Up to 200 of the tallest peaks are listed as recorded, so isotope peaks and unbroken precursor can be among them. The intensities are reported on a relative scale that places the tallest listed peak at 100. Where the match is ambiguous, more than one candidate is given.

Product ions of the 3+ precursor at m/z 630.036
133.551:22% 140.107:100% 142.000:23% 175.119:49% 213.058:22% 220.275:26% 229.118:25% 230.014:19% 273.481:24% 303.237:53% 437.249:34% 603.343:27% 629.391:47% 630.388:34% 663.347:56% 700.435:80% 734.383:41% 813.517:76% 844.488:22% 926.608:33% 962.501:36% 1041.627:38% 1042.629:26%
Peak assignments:
175.119: y1
700.435: y5
813.517: y6
926.608: y7
1041.627: y8
437.249: b4
663.347: b6
734.383: b7
962.501: b9
229.118: LD internal
1042.629: y8 13C
Candidate: HLVSPEALDLLDK(prop)LLR
Probability correct: 90%
Modifications: propionylation on K13
Intensity explained: 54%
Source protein: Casein kinase II subunit alpha' (CSNK2A2, P19784)
Organism: Homo sapiens
Precursor neutral mass: 1887.086 Da

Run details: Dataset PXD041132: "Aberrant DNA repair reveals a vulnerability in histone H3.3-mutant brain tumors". Organism(s): Homo sapiens. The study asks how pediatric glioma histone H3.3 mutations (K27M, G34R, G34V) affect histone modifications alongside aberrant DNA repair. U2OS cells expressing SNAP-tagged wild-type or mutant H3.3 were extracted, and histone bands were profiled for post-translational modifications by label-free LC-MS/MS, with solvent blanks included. The sample: run type: blank. The proteins underwent trypsin digestion. Spectra from Q Exactive HF, fragmentation method HCD.